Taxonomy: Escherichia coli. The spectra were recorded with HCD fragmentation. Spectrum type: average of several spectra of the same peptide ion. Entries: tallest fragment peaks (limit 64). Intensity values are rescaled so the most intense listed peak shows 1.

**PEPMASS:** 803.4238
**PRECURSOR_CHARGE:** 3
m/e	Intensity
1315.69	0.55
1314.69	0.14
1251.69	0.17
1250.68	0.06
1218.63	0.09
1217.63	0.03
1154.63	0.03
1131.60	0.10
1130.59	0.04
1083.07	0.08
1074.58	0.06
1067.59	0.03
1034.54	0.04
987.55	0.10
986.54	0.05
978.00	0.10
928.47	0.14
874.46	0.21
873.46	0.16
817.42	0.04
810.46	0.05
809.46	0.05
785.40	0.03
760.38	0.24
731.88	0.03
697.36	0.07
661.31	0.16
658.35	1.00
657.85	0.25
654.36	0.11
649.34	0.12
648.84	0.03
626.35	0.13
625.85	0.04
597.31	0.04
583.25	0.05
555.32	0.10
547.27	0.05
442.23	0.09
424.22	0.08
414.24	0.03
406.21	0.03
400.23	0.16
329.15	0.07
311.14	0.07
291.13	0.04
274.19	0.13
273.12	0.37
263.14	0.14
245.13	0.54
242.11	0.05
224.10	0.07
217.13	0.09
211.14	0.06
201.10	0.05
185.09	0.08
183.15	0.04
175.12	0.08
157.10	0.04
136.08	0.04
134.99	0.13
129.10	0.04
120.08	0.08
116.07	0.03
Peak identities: 175.12: y1, 274.19: y2, 817.42: y7, 928.47: y17++, 978.00: y18++, 1034.54: y19++, 1083.07: y20++, 597.31: b12-NH3++, 136.08: Y immonium
What it could be:
1. AATPLVSAEVRDNPGIYPPADVR [0.90]
Molecular formula: C106H170N30O34 | Monoisotopic mass: 2407.2496 Da | Matched intensity: 9% | Stretches of unproven order: A1-T3, S7-I16, Y17-D21